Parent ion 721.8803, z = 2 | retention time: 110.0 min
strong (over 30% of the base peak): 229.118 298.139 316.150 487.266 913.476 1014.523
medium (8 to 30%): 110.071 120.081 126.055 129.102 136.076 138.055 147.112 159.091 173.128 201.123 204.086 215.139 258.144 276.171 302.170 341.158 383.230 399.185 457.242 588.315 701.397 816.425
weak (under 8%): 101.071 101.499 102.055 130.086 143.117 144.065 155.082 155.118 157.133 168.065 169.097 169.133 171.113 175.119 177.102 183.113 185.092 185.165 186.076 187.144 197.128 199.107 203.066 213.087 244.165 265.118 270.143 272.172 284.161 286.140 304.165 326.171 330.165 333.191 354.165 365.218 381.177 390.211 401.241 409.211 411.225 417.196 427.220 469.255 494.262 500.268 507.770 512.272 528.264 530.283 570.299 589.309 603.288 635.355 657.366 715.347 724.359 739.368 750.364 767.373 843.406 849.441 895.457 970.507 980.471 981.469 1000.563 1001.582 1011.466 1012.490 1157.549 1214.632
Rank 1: LDSITPDITPGWK (near certain, 99%)
Cleavages seen: 11 of 12; Protein match: MICOS complex subunit Mic60 (Immt, Q8CAQ8); Location: 372-384; Taxon: Mus musculus; Measured neutral mass: 1441.746 Da; Termini: one end was not made by the enzyme; Order taken from the database: L1-D2
Peak identities:
147.11,y1
333.19,y2
390.21,y3
487.27,y4
588.32,y5
701.40,y6
816.43,y7
913.48,y8
457.24,y8²⁺
1014.52,y9
507.77,y9²⁺
1214.63,y11
229.12,b2
316.15,b3
530.28,b5
129.10,y1-H2O
130.09,y1-NH3
469.26,y4-H2O
570.30,y5-H2O
895.46,y8-H2O
298.14,b3-H2O
411.23,b4-H2O
512.27,b5-H2O
201.12,a2
155.08,internal PG
171.11,internal TP-CO
185.09,internal PD-CO
187.14,internal IT-CO
197.13,internal IT-H2O
199.11,internal TP
203.07,internal DS
213.09,internal PD
215.14,internal IT
284.16,internal SIT-H2O
302.17,internal SIT
326.17,internal PDI
330.17,internal DIT
341.16,internal PGW
417.20,internal DSIT
427.22,internal ITPD
159.09,Imm-W

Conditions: Taxon: Mus musculus. Sample conditions: genotype: wild type. Protease: trypsin. For these measurements the instrument was Q Exactive Plus and fragmentation was done by HCD.